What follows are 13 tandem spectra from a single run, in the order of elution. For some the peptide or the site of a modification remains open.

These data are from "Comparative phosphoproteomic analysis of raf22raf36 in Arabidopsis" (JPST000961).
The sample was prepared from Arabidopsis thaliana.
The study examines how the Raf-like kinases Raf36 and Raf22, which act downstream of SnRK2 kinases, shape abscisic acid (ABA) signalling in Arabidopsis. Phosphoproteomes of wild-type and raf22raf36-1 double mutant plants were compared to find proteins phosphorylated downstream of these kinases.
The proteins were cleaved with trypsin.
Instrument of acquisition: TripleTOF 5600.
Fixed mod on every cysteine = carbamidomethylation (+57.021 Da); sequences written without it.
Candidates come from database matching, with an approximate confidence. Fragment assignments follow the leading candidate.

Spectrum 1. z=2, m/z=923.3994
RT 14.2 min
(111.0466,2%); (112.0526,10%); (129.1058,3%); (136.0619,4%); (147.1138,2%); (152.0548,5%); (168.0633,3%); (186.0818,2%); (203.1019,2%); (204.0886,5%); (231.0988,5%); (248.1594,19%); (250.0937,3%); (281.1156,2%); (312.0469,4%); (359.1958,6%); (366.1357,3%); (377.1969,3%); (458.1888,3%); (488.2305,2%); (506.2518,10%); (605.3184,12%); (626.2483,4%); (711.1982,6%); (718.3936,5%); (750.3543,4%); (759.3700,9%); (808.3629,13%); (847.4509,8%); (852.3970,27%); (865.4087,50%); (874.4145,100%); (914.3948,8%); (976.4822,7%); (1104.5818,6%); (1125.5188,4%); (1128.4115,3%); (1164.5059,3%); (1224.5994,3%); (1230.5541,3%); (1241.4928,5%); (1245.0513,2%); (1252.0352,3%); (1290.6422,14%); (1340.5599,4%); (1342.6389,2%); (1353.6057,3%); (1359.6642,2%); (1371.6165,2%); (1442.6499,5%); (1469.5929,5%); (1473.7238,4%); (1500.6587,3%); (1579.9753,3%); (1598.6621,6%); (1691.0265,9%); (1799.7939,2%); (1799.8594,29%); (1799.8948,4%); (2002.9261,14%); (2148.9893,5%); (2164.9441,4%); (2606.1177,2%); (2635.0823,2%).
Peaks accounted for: 147.1138 (y1), 203.1019 (a2), 231.0988 (b2), 248.1594 (y2), 359.1958 (y3-H2O), 377.1969 (y3), 458.1888 (b5-H3PO4), 488.2305 (y4-H2O), 506.2518 (y4), 605.3184 (y5), 718.3936 (y6), 759.3700 (y14-H3PO4^2), 808.3629 (y14^2), 847.4509 (y7), 874.4145 (precursor-H3PO4^2), 914.3948 (precursor-H2O^2), 976.4822 (y8), 1104.5818 (y9), 1128.4115 (b10), 1241.4928 (b11), 1290.6422 (y11), 1340.5599 (b12), 1359.6642 (y12-H3PO4), 1371.6165 (b13-H3PO4), 1469.5929 (b13), 1500.6587 (b14-H3PO4), 1598.6621 (b14)
Candidate sequences: {"TEGTS(+79.97)GEKEEIVEETK": 0.70, "TEGT(+79.97)SGEKEEIVEETK": 0.30}
These differ only in where the modification sits.

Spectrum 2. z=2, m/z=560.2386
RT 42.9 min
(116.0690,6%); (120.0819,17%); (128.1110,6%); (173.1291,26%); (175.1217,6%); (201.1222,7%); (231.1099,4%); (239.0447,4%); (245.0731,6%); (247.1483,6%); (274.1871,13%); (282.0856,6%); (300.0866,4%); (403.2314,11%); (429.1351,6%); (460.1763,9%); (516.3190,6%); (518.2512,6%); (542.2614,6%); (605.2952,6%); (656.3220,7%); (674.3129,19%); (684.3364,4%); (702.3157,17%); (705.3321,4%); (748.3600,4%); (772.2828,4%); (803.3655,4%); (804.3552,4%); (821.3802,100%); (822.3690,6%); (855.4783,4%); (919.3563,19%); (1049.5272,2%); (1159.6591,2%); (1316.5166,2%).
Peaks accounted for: 120.0819 (immonium F), 173.1291 (a2), 175.1217 (y1), 201.1222 (b2), 274.1871 (y2), 403.2314 (y3), 460.1763 (y7^2), 518.2512 (y4), 605.2952 (y5), 674.3129 (y6-H3PO4), 772.2828 (y6), 821.3802 (y7-H3PO4), 919.3563 (y7)
Candidate sequences: {"TVFS(+79.97)SDEVR": 0.95}
Chemical formula: C44H71N12O20P; Calculated mass: 1118.4645 Da; Precursor mass error: -1.7 ppm; Share of listed intensity explained: 68%

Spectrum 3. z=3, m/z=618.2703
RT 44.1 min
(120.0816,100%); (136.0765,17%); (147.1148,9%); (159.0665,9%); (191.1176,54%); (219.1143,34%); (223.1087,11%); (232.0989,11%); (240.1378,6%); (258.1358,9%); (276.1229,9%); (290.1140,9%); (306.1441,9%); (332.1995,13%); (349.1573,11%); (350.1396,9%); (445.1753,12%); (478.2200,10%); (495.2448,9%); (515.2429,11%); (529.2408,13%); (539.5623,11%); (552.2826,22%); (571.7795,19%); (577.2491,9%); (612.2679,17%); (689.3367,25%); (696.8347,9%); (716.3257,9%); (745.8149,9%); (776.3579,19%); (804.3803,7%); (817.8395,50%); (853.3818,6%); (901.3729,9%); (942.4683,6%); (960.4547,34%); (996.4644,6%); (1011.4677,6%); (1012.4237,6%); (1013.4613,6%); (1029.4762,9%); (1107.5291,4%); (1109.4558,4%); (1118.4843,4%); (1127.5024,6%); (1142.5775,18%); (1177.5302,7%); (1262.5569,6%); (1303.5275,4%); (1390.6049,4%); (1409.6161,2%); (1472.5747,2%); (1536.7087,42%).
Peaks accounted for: 120.0816 (immonium F), 136.0765 (immonium Y), 147.1148 (y1), 191.1176 (a2), 219.1143 (b2), 306.1441 (b3), 515.2429 (y10-H3PO4^2), 552.2826 (y5), 571.7795 (y11-H3PO4^2), 612.2679 (precursor-H2O^3), 689.3367 (y6), 696.8347 (y13-H3PO4^2), 745.8149 (y13^2), 776.3579 (y7), 804.3803 (y16-H3PO4^2), 817.8395 (y15^2), 960.4547 (y9), 1029.4762 (y10-H3PO4), 1109.4558 (y10-H2O), 1142.5775 (y11-H3PO4), 1536.7087 (y15-H3PO4)
Candidate sequences: {"FASGSYLS(+79.97)PSSHGYGQK": 0.99}
Chemical formula: C79H114N21O29P; Calculated mass: 1851.7829 Da; Precursor mass error: +3.3 ppm; Share of listed intensity explained: 67%

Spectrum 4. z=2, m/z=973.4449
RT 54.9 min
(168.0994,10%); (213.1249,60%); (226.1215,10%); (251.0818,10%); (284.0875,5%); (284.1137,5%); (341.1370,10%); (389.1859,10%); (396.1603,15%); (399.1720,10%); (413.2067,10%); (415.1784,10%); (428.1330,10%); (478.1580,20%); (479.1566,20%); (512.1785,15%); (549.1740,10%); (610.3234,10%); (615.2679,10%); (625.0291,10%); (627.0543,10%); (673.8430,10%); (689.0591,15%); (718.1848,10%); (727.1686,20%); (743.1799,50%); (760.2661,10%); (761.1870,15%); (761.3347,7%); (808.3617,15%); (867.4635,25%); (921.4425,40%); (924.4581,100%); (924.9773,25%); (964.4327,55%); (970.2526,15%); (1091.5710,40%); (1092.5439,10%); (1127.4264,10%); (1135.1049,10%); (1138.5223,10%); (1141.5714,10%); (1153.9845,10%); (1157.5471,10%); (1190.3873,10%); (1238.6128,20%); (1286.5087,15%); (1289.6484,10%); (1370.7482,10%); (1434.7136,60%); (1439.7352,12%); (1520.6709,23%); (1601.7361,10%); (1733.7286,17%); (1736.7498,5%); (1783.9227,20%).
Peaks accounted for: 213.1249 (b2-NH3), 479.1566 (internal DS(+79.97)PV), 512.1785 (b4), 610.3234 (b6-H3PO4), 808.3617 (y7), 921.4425 (y8), 924.4581 (precursor-H3PO4^2), 964.4327 (precursor-H2O^2), 1091.5710 (y10), 1138.5223 (b10), 1141.5714 (b11-H3PO4), 1238.6128 (y11), 1434.7136 (y13), 1601.7361 (y14)
Candidate sequences: {"TKDS(+79.97)PVM(+15.99)GLLTEENTSK": 0.65, "T(+79.97)KDSPVM(+15.99)GLLTEENTSK": 0.25}
These differ only in where the modification sits.

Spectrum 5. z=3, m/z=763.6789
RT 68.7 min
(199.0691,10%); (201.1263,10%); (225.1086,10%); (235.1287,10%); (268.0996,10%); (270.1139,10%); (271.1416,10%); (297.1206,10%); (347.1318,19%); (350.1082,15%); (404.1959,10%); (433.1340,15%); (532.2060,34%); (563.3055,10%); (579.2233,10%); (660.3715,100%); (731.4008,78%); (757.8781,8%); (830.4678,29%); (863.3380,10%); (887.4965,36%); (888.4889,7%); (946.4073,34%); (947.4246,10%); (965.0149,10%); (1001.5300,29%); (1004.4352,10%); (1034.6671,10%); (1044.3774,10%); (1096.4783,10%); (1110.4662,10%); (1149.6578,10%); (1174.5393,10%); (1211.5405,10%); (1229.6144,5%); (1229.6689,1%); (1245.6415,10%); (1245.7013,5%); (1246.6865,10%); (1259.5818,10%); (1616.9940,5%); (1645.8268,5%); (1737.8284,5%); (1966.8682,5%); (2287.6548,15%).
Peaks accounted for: 199.0691 (b2-CH4SO), 350.1082 (b3), 433.1340 (b4-H2O), 532.2060 (b5-H2O), 563.3055 (y5), 660.3715 (y6), 731.4008 (y7), 830.4678 (y8), 863.3380 (b8), 887.4965 (y9), 946.4073 (b9-H3PO4), 1001.5300 (y10), 1044.3774 (b9), 1245.6415 (y12)
Candidate sequences: {"DM(+15.99)STVQNAT(+79.97)PFNGVAPSTTVR": 0.70, "DM(+15.99)S(+79.97)TVQNATPFNGVAPSTTVR": 0.10, "DM(+15.99)ST(+79.97)VQNATPFNGVAPSTTVR": 0.05}
These differ only in where the modification sits.

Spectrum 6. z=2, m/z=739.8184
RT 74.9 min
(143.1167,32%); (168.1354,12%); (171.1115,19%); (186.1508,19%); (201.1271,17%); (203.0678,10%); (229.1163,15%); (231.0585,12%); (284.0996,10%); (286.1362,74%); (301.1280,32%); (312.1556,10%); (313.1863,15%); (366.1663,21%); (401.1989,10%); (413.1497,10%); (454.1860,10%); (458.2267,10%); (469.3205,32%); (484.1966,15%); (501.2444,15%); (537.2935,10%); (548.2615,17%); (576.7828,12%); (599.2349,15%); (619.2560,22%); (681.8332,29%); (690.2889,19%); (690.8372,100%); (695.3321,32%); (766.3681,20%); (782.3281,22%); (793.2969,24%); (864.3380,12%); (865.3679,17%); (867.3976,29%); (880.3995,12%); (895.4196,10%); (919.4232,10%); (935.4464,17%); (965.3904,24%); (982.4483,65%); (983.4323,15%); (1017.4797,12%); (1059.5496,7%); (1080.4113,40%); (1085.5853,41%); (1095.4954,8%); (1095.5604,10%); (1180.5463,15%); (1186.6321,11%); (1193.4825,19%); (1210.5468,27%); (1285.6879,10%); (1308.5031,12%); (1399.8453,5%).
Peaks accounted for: 143.1167 (a2), 171.1115 (b2), 201.1271 (y2-H3PO4), 229.1163 (internal LD), 286.1362 (b3), 301.1280 (internal HY), 401.1989 (internal IDTA), 501.2444 (y4-H3PO4), 548.2615 (y10-H3PO4^2), 690.8372 (precursor-H3PO4^2), 695.3321 (y6-H3PO4), 766.3681 (y7-H3PO4), 793.2969 (y6), 864.3380 (y7), 867.3976 (y8-H3PO4), 880.3995 (b9), 965.3904 (y8), 982.4483 (y9-H3PO4), 1017.4797 (b10), 1080.4113 (y9), 1095.4954 (y10-H3PO4), 1180.5463 (b11), 1193.4825 (y10), 1210.5468 (y11-H3PO4), 1308.5031 (y11)
Candidate sequences: {"GLDIDTAGHHYT(+79.97)V": 0.99}
Chemical formula: C61H92N17O24P; Calculated mass: 1477.6239 Da; Precursor mass error: -1.1 ppm; Share of listed intensity explained: 59%

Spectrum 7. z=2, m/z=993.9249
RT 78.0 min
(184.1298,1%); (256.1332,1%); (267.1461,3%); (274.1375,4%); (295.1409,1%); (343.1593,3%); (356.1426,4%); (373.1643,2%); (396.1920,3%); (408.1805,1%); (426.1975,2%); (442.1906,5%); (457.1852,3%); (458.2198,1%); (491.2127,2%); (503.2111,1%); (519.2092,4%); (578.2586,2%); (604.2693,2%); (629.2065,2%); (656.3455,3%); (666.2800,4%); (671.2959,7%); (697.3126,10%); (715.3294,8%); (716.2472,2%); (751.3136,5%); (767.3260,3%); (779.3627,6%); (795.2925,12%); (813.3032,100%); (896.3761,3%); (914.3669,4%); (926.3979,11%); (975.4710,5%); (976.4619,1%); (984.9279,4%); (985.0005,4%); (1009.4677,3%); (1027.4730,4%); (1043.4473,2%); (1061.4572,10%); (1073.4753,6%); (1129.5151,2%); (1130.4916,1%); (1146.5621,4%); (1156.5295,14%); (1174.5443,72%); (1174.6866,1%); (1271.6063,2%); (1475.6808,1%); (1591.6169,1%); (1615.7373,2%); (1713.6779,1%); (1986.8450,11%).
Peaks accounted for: 256.1332 (y3-H2O), 267.1461 (a2), 274.1375 (y3), 295.1409 (b2), 343.1593 (y4-H3PO4), 356.1426 (internal PEE), 396.1920 (b3), 519.2092 (internal PEEY), 604.2693 (b5-H2O), 629.2065 (y6), 666.2800 (internal PEEYF), 715.3294 (y8-H3PO4), 716.2472 (y7), 779.3627 (internal PEEYFI), 795.2925 (y8-H2O), 813.3032 (y8), 896.3761 (b7-H2O), 926.3979 (y9), 975.4710 (y10-H3PO4), 984.9279 (precursor-H2O^2), 1043.4473 (b8-H2O), 1061.4572 (b8), 1073.4753 (y10), 1156.5295 (b9-H2O), 1174.5443 (b9), 1271.6063 (b10), 1615.7373 (b14-H3PO4), 1713.6779 (b14), 1986.8450 (precursor)
Candidate sequences: {"FFTPEEYFIPSSTS(+79.97)PGT": 0.75, "FFTPEEYFIPSS(+79.97)TSPGT": 0.10, "FFTPEEYFIPSST(+79.97)SPGT": 0.05}
These differ only in where the modification sits.

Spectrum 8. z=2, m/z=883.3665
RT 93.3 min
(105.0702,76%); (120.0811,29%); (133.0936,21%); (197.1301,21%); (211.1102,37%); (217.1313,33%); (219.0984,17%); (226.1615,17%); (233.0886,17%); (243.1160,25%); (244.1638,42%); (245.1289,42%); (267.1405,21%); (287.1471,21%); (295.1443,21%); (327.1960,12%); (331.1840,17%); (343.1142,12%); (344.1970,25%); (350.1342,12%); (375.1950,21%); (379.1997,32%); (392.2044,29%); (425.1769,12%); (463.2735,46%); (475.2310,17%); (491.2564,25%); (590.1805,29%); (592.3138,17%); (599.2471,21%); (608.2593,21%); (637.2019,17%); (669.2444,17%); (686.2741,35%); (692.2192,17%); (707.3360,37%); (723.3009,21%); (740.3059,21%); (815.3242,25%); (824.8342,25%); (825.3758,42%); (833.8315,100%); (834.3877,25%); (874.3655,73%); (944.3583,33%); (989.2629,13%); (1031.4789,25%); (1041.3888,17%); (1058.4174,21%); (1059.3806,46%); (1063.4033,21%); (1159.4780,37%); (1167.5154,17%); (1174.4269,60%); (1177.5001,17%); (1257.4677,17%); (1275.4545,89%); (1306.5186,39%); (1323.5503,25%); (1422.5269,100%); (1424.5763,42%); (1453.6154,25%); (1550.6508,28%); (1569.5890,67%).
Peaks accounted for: 120.0811 (immonium F), 197.1301 (b2), 217.1313 (internal PF-CO), 244.1638 (y2), 245.1289 (internal PF), 295.1443 (internal FF), 344.1970 (b3), 425.1769 (y3), 491.2564 (b4), 592.3138 (b5), 599.2471 (y5), 669.2444 (y6-NH3), 686.2741 (y6), 707.3360 (b6), 723.3009 (internal PFFTDD), 815.3242 (y7), 824.8342 (y14-H2O^2), 833.8315 (y14^2), 834.3877 (precursor-H3PO4^2), 874.3655 (precursor-H2O^2), 944.3583 (y8), 1041.3888 (y9-H2O), 1059.3806 (y9), 1174.4269 (y10), 1177.5001 (y11-H3PO4), 1257.4677 (y11-H2O), 1275.4545 (y11), 1323.5503 (b12-H2O), 1422.5269 (y12), 1424.5763 (b13-H3PO4), 1569.5890 (y13)
Candidate sequences: {"VPFFTDDEESSST(+79.97)PK": 0.95}
Chemical formula: C74H109N16O32P; Calculated mass: 1764.7131 Da; Precursor mass error: +3.0 ppm; Share of listed intensity explained: 58%

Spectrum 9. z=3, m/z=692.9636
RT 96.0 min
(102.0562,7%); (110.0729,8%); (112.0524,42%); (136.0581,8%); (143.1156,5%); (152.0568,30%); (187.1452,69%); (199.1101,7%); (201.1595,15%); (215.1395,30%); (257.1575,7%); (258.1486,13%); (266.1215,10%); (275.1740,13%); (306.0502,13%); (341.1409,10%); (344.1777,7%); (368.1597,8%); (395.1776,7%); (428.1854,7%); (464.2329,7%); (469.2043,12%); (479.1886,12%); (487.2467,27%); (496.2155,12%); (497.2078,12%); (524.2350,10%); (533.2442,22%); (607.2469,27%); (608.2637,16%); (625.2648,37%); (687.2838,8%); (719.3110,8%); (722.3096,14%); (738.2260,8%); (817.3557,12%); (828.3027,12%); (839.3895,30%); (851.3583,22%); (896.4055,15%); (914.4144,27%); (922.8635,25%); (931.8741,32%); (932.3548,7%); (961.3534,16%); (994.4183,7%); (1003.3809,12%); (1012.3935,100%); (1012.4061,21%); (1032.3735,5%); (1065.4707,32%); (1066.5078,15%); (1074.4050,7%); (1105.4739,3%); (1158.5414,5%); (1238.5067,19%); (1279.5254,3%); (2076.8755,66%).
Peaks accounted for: 102.0562 (immonium E), 110.0729 (immonium H), 187.1452 (a2), 215.1395 (b2), 257.1575 (y2-H2O), 258.1486 (y2-NH3), 266.1215 (internal HQ), 275.1740 (y2), 344.1777 (b3), 487.2467 (y4), 496.2155 (internal TEHQ), 524.2350 (b9-H2O^2), 533.2442 (b9^2), 687.2838 (precursor-NH3^3), 817.3557 (y8-H3PO4), 828.3027 (y7), 839.3895 (b7), 914.4144 (y9-H3PO4), 922.8635 (y16-H2O^2), 931.8741 (y16^2), 1012.3935 (y9), 1065.4707 (b9), 1238.5067 (y11), 2076.8755 (precursor)
Candidate sequences: {"TLETEHQPEPSSSS(+79.97)PDQK": 0.60, "TLETEHQPEPSS(+79.97)SSPDQK": 0.15, "TLETEHQPEPSSS(+79.97)SPDQK": 0.15}
These differ only in where the modification sits.

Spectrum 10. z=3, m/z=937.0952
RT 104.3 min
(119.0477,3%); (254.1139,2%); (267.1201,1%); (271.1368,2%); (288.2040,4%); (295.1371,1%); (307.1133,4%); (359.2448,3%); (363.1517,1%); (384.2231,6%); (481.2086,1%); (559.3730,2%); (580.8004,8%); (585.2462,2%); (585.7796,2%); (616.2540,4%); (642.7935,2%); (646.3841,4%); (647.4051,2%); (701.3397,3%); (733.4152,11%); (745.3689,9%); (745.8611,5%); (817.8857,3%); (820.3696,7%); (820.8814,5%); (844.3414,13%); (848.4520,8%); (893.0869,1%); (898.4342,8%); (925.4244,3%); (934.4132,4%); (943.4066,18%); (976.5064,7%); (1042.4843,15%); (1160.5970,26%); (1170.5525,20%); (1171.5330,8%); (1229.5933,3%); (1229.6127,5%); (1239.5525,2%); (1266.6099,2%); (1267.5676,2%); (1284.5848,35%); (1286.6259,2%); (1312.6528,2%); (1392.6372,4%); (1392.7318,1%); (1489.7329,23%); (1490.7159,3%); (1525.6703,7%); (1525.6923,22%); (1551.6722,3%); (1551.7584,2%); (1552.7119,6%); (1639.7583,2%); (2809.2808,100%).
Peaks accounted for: 288.2040 (y2), 359.2448 (y3), 481.2086 (internal DHDL), 580.8004 (y11^2), 585.7796 (b10^2), 642.7935 (b11^2), 646.3841 (y6), 733.4152 (y7), 820.3696 (y15^2), 844.3414 (b7), 848.4520 (y8), 925.4244 (y17-NH3^2), 943.4066 (b8), 976.5064 (y9), 1042.4843 (b9), 1160.5970 (y11), 1170.5525 (b10), 1229.6127 (y12-H3PO4), 1267.5676 (b11-NH3), 1284.5848 (b11), 1525.6923 (y14), 1639.7583 (y15), 2809.2808 (precursor)
Candidate sequences: {"FTDHDLDVVQNPTS(+79.97)PSQDSSSLALR": 0.98}
Chemical formula: C115H182N33O47P; Calculated mass: 2808.2603 Da; Precursor mass error: +1.2 ppm; Share of listed intensity explained: 70%

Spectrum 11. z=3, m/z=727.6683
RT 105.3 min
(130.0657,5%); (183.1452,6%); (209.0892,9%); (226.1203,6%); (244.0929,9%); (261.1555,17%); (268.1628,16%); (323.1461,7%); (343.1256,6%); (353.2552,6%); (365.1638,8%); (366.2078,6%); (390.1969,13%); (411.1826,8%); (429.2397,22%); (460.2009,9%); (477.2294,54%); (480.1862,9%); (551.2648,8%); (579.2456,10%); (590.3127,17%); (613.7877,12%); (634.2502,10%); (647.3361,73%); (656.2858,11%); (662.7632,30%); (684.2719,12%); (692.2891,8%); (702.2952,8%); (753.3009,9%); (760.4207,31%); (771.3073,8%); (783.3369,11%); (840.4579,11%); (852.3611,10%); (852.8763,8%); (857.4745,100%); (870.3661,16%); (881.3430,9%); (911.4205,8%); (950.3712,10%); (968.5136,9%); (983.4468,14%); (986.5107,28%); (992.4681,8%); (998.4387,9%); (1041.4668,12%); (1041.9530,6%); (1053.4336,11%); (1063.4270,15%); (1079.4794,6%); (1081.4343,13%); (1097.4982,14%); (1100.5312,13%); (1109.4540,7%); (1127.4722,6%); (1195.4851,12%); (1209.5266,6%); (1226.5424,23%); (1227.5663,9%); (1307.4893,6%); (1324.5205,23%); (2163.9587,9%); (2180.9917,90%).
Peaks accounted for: 226.1203 (b3-H3PO4), 244.0929 (internal NE), 261.1555 (y2), 268.1628 (internal PLG), 390.1969 (y3), 429.2397 (y8^2), 460.2009 (y4-NH3), 477.2294 (y4), 579.2456 (b6-H3PO4), 590.3127 (y5), 647.3361 (y6), 662.7632 (b12^2), 760.4207 (y7), 783.3369 (b8-H3PO4), 852.8763 (b16^2), 857.4745 (y8), 870.3661 (b9-H3PO4), 968.5136 (y9-H2O), 983.4468 (b10-H3PO4), 986.5107 (y9), 992.4681 (y19-H3PO4^2), 1041.4668 (y19^2), 1053.4336 (a10), 1063.4270 (b10-H2O), 1081.4343 (b10), 1097.4982 (b11-H3PO4), 1195.4851 (b11), 1226.5424 (b12-H3PO4), 1307.4893 (b12-NH3), 1324.5205 (b12), 2180.9917 (precursor)
Candidate sequences: {"VS(+79.97)GSEHGFSLNEPLGISENK": 0.50, "VSGS(+79.97)EHGFSLNEPLGISENK": 0.45, "VSGSEHGFS(+79.97)LNEPLGISENK": 0.05}
These differ only in where the modification sits.

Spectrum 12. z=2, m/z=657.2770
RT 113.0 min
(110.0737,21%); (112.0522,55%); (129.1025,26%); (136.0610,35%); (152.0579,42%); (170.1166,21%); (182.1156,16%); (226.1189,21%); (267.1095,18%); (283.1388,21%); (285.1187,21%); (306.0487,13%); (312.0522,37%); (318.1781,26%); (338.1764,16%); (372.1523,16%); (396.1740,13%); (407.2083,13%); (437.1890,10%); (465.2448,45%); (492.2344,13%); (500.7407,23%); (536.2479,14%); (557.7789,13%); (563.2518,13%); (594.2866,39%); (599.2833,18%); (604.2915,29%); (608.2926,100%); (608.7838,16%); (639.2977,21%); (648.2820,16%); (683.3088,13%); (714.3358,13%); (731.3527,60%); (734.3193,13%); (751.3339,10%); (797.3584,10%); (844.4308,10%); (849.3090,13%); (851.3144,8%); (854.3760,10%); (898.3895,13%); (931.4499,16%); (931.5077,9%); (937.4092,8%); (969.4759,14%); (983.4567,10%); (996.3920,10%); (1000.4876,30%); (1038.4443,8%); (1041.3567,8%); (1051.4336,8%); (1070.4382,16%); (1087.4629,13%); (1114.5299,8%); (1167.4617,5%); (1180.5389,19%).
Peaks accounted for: 110.0737 (immonium H), 129.1025 (y1-H2O), 267.1095 (internal HE), 285.1187 (b3-H3PO4), 318.1781 (y3), 372.1523 (b4-H3PO4), 465.2448 (y4), 500.7407 (y9-H3PO4^2), 594.2866 (y5), 608.2926 (precursor-H3PO4^2), 648.2820 (precursor-H2O^2), 731.3527 (y6), 751.3339 (b7-H3PO4), 844.4308 (y7), 849.3090 (b7), 898.3895 (b8-H3PO4), 931.4499 (y8), 996.3920 (b8), 1000.4876 (y9-H3PO4), 1114.5299 (y10-H3PO4), 1167.4617 (b10)
Candidate sequences: {"TNS(+79.97)SLHEFGNK": 0.85, "T(+79.97)NSSLHEFGNK": 0.10, "TNSS(+79.97)LHEFGNK": 0.05}
These differ only in where the modification sits.
Chemical formula: C52H81N16O22P; Calculated mass: 1312.5449 Da; Precursor mass error: -4.1 ppm; Share of listed intensity explained: 46%

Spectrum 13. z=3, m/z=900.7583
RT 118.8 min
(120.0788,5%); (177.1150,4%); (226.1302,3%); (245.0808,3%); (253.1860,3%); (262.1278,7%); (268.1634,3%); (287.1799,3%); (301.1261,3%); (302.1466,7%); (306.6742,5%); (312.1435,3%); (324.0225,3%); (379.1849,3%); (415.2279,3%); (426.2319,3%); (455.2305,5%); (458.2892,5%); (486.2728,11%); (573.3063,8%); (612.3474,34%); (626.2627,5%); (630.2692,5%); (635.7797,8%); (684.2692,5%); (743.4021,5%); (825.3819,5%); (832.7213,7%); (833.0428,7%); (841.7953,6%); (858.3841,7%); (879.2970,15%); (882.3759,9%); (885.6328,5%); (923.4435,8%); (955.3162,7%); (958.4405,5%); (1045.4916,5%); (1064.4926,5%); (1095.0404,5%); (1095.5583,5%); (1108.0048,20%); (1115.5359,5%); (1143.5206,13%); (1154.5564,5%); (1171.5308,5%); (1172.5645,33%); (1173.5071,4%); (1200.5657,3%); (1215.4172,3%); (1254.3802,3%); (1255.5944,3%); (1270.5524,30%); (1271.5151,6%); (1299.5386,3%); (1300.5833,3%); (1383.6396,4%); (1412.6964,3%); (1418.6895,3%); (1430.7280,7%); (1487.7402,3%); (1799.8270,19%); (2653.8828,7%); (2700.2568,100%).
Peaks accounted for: 120.0788 (immonium F), 302.1466 (b3), 306.6742 (y5^2), 415.2279 (b4), 486.2728 (b5), 573.3063 (b6), 612.3474 (y5), 635.7797 (y11^2), 743.4021 (b8), 1064.4926 (y19^2), 1108.0048 (y20^2), 1115.5359 (b11), 1143.5206 (y21^2), 1172.5645 (y11-H3PO4), 1173.5071 (y10), 1270.5524 (y11), 1300.5833 (b13-NH3), 1383.6396 (y12), 1412.6964 (b14-H2O), 1430.7280 (b14), 1487.7402 (y14-H3PO4), 2700.2568 (precursor)
Candidate sequences: {"FGPLASGLENETTLPSYGSS(+79.97)PPRDK": 0.65, "FGPLASGLENETTLPSYGS(+79.97)SPPRDK": 0.10, "FGPLASGLENETTLPSY(+79.97)GSSPPRDK": 0.10, "FGPLASGLENETTLPS(+79.97)YGSSPPRDK": 0.05}
These differ only in where the modification sits.